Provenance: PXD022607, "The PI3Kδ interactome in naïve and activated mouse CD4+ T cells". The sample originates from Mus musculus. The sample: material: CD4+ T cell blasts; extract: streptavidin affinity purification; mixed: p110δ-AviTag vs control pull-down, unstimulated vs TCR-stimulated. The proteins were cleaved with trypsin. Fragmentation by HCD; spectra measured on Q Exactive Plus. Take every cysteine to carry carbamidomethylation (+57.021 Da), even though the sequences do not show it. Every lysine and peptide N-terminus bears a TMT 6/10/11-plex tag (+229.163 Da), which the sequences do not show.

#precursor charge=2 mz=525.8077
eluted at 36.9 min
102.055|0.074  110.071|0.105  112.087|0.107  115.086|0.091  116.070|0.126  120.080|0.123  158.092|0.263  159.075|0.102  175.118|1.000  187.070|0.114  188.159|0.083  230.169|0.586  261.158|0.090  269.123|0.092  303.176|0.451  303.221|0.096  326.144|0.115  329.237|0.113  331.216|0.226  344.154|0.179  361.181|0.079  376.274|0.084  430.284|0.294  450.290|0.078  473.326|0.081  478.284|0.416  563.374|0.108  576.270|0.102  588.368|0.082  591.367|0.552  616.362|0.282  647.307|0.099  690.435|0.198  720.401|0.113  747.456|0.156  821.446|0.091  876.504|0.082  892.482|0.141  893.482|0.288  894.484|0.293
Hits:
1. TFLVGER - almost certain
Modified residues: only the fixed ones; Precursor error: -6.1 ppm; Backbone bonds with an ion: 6 of 6; Source protein: Elongation factor 1-gamma (Eef1g, Q9D8N0); Location: 150-156; Neutral mass: 1049.601 Da; Residues whose order the peaks leave open: none
Interpreted peaks: 102.055 E immonium; 112.087 R-NH3 immonium; 120.080 F immonium; 158.092 y1-NH3; 159.075 internal GE-CO; 175.118 y1; 187.070 internal GE; 230.169 cleaved tag; 261.158 internal FL; 303.221 a1; 331.216 b1; 344.154 y3-NH3; 361.181 y3; 450.290 a2; 478.284 b2; 563.374 a3; 591.367 b3; 690.435 b4; 720.401 y6; 747.456 b5; 876.504 b6